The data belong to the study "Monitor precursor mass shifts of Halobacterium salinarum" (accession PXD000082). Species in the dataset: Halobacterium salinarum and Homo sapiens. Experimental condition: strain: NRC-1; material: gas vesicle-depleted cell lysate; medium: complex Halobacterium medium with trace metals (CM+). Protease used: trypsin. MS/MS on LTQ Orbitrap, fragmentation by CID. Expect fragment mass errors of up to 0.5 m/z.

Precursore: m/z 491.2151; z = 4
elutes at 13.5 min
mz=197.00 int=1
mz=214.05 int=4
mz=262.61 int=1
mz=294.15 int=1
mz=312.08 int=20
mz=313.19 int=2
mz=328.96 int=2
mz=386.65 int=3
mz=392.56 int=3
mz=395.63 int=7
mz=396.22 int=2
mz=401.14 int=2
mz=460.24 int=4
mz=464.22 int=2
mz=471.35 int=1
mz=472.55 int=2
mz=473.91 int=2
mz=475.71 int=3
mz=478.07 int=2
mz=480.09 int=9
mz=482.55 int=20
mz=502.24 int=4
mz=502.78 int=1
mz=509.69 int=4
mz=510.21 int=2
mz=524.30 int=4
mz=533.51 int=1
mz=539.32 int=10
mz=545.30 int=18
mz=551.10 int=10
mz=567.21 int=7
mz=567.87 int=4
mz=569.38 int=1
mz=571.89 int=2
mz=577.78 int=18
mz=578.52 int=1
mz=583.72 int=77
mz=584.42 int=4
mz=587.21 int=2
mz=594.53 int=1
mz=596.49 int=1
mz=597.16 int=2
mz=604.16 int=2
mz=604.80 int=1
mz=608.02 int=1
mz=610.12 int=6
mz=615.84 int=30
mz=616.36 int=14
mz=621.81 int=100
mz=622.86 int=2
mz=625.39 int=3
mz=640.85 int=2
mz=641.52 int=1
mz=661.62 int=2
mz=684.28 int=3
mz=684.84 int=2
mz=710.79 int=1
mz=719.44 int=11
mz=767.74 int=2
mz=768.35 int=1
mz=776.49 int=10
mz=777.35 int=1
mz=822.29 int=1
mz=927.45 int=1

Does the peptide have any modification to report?
The answer is no.

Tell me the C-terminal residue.
The residue is arginine (R).

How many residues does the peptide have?
It has 16 residues.

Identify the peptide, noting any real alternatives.
VNDEHSFDVEEHPDHR 0.99

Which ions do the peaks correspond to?
214.05 (b2+), 312.08 (y2+), 395.63 (y6++), 460.24 (y7++), 509.69 (y8++), 524.30 (y4+), 539.32 (y13-H2O+++), 551.10 (b14+++), 577.78 (b10-H2O++ or y14-H2O+++), 583.72 (y14+++), 621.81 (y15+++), 640.85 (y10++), 684.28 (y11++)

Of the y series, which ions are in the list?
y2, y4, y6, y7, y8, y10, y11, y14 and y15.

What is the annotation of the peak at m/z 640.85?
The peak at m/z 640.85 is the ion y10++, which here means the last 10 residues (FDVEEHPDHR), charge 2+.